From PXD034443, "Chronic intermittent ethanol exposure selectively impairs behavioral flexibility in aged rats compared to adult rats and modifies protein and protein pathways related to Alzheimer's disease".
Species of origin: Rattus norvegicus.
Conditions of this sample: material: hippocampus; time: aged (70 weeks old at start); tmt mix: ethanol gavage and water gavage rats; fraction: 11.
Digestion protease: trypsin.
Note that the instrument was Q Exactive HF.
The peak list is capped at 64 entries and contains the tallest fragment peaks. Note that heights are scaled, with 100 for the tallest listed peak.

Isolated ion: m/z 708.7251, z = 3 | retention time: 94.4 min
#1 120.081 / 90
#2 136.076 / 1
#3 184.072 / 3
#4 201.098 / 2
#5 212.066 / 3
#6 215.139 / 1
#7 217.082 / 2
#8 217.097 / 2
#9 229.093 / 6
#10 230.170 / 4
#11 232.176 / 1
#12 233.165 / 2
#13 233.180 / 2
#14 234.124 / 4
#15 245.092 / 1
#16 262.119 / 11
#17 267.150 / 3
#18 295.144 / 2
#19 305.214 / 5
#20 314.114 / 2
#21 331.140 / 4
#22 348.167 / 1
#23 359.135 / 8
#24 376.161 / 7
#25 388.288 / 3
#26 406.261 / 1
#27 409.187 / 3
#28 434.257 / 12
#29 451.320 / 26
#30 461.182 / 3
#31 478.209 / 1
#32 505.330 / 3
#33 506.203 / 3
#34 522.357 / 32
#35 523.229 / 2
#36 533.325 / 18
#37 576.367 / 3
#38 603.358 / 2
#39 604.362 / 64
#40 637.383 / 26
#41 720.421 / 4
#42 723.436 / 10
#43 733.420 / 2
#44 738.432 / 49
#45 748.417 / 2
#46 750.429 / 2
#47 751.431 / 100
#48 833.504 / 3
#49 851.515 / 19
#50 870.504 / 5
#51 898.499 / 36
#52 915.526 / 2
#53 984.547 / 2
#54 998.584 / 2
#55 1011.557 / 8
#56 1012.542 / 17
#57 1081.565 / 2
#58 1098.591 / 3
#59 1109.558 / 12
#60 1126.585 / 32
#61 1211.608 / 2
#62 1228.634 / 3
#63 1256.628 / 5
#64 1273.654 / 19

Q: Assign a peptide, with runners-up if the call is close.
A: (tmtpro)-EVAFFNNFLTDAK(tmtpro), confident, 99%

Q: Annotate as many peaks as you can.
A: 751.431 [b4] | 120.081 [imm(F)] | 604.362 [b3] | 738.432 [y4] | 898.499 [b5] | 522.357 [y2] | 1126.585 [b7] | 637.383 [y3] | 451.320 [y1] | 851.515 [y5] | 1273.654 [b8] | 533.325 [b2] | 1012.542 [b6] | 434.257 [b1] | 1109.558 [b7-NH3] | 262.119 [internal-FN] | 723.436 [a4] | 376.161 [internal-FNN] | 229.093 [internal-NN] | 1256.628 [b8-NH3] | 305.214 [tag ion] | 870.504 [a5] | 234.124 [internal-FN-CO] | 720.421 [y4-H2O] | 267.150 [internal-FF-CO] | 833.504 [y5-H2O] | 409.187 [internal-FFN] | 1098.591 [a7] | 576.367 [a3] | 505.330 [a2] | 998.584 [y6] | 733.420 [b4-H2O] | 217.082 [internal-TD] | 523.229 [internal-FFNN] | 984.547 [a6] | 295.144 [internal-FF] | 201.098 [internal-NN-CO] | 215.139 [internal-LT] | 406.261 [a1]